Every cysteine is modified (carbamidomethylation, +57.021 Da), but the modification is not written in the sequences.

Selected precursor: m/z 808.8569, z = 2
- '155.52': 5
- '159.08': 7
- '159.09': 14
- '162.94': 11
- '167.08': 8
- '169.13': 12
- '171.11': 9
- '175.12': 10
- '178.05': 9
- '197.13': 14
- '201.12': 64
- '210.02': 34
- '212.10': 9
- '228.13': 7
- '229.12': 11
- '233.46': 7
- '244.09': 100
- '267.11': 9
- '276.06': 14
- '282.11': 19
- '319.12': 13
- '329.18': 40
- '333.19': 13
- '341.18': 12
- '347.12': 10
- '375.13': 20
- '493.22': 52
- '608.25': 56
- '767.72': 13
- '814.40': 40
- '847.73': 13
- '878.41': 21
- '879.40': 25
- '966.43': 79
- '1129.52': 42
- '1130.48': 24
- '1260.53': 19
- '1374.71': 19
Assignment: GADIMYSGTIDCWK
Confidence: firm
Competing matches: n/a
Modifications: only the fixed ones; Chemical formula: C70H105N17O23S2; Monoisotopic mass: 1615.7011 Da; Cleavages seen: 7 of 13; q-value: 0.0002; Neutral mass: 1615.699 Da; Residues the ladder does not order: G1-D3, M5-Y6, G8-I10, W13-K14
Peak identities:
- '155.52': 5 = none
- '159.08': 7 = none
- '159.09': 14 = immonium W
- '162.94': 11 = none
- '167.08': 8 = none
- '169.13': 12 = none
- '171.11': 9 = none
- '175.12': 10 = none
- '178.05': 9 = none
- '197.13': 14 = none
- '201.12': 64 = DI-CO internal
- '210.02': 34 = none
- '212.10': 9 = none
- '228.13': 7 = none
- '229.12': 11 = DI internal
- '233.46': 7 = none
- '244.09': 100 = b3+
- '267.11': 9 = none
- '276.06': 14 = DC internal
- '282.11': 19 = none
- '319.12': 13 = CW-CO internal
- '329.18': 40 = none
- '333.19': 13 = y2+
- '341.18': 12 = none
- '347.12': 10 = CW internal
- '375.13': 20 = none
- '493.22': 52 = y3+
- '608.25': 56 = y4+
- '767.72': 13 = none
- '814.40': 40 = none
- '847.73': 13 = none
- '878.41': 21 = none
- '879.40': 25 = y7+
- '966.43': 79 = y8+
- '1129.52': 42 = none
- '1130.48': 24 = none
- '1260.53': 19 = y10+
- '1374.71': 19 = none

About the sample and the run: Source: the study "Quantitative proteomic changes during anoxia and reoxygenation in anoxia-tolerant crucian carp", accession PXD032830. The study asks how the proteome of the anoxia-tolerant crucian carp responds to anoxia and reoxygenation. Brain, heart and liver from fish kept in normoxia, five days of anoxia, or five days of anoxia plus one day of reoxygenation (six fish per group) were analysed by label-free proteomics. Sample details: organism: Carassius carassius. Digested with trypsin. Acquisition instrument: Q Exactive.